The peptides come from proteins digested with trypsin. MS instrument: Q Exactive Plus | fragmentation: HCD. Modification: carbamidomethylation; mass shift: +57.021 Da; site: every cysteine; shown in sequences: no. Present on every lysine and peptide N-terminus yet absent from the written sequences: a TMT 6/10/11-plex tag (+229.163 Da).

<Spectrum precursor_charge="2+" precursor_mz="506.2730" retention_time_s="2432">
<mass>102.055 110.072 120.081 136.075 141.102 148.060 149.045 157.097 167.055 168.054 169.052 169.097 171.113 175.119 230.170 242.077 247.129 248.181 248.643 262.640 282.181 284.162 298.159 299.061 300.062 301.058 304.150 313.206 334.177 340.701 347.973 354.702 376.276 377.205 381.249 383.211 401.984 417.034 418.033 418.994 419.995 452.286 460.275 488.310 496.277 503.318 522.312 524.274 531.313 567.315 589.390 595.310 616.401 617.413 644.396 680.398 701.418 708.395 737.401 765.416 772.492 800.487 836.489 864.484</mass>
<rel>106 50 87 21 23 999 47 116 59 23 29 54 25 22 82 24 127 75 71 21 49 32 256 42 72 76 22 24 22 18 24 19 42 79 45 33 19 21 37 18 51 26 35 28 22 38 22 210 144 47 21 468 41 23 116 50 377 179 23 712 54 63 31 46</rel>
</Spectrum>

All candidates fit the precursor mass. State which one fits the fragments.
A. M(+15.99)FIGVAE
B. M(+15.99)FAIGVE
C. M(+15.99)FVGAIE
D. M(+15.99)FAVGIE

Result: B, M(+15.99)FAIGVE.

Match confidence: high, 99%
Assignments: Imm-E = 102.055, Imm-F = 120.081, y1 = 148.060, internal GV = 157.097, internal IG = 171.113, cleaved tag = 230.170, y2 = 247.129, y3 = 304.150, b1 = 377.205, b2-CH4SO = 460.275, a2 = 496.277, b2 = 524.274, b3-CH4SO = 531.313, a3 = 567.315, b3 = 595.310, b4-CH4SO = 644.396, a4 = 680.398, b5-CH4SO = 701.418, b4 = 708.395, b5 = 765.416, b6-CH4SO = 800.487, a6 = 836.489, b6 = 864.484